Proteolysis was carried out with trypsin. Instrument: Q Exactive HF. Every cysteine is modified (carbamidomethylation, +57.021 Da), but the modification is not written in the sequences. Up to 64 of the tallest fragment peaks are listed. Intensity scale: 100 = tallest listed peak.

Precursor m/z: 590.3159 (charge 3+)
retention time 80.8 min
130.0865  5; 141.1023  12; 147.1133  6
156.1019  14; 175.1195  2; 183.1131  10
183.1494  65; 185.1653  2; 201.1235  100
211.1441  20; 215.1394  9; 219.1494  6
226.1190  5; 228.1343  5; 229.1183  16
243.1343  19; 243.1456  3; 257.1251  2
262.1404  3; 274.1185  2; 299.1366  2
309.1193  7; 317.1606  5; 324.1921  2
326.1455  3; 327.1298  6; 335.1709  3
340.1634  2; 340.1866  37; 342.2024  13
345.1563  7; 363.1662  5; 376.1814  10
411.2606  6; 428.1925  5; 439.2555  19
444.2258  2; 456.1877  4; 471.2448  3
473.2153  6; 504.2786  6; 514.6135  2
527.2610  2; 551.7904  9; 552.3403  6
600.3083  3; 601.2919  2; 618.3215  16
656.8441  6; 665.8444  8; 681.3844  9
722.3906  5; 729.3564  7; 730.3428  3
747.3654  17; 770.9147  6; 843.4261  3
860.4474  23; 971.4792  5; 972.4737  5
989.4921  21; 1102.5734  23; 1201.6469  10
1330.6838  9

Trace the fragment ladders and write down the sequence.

The 3+ precursor ion, m/z 590.3159, has neutral mass 1767.926 Da.

y series, C-terminal end first, starting from the mass of water plus a proton (19.018):
y1 147.1133: +128.0955 = K
y2 262.1404: +115.0271 = D
y3 376.1814: +114.0410 = N
y4 504.2786: +128.0972 = K
y5 618.3215: +114.0429 = N
y6 747.3654: +129.0439 = E
y7 860.4474: +113.0820 = L/I
y8 989.4921: +129.0447 = E
y9 1102.5734: +113.0813 = L/I
y10 1201.6469: +99.0735 = V
y11 1330.6838: +129.0369 = E
Intact peptide (MH+) less the final y ion: 438.25 = a gap (residues unknown)

In the b series, reading runs from the N-terminus and begins at a proton (1.007):
b2 229.1183: +228.1110 = possibly D + L/I, or E + V, or M + P
b4 439.2555: +210.1372 = possibly L/I + P

These singly charged ions give only part of the sequence: <gap 228.1110><gap 210.1372>EVLELENKNDK. I and L are not distinguished.

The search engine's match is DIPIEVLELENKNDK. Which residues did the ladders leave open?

DI weighs 228.111, for the gap of 228.1110.
PI weighs 210.137, for the gap of 210.1372.
Calculated mass 1767.925 Da; observed 1767.926 Da.

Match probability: 99%
Interpreted peaks:
  201.1235 a2
  183.1494 int IP-CO
  340.1866 int PIE
  1102.5734 y9
  860.4474 y7
  989.4921 y8
  211.1441 int IP
  243.1343 int IE
  439.2555 b4
  747.3654 y6
  618.3215 y5
  229.1183 b2
  342.2024 int IEV
  376.1814 y3
  1201.6469 y10
  681.3844 int PIEVLE
  215.1394 int IE-CO
  1330.6838 y11
  551.7904 y9++
  665.8444 y11++
  729.3564 y6-H2O
  504.2786 y4
  147.1133 y1
  552.3403 int PIEVL
  411.2606 a4
  770.9147 y13++
  656.8441 y11-H2O++
  972.4737 y8-NH3
  130.0865 y1-NH3
  971.4792 y8-H2O
  722.3906 y12++
  243.1456 int NK
  262.1404 y2
  730.3428 y6-NH3
  471.2448 int EVLE
  843.4261 y7-NH3
  600.3083 y5-H2O
  324.1921 int IEV-H2O
  601.2919 y5-NH3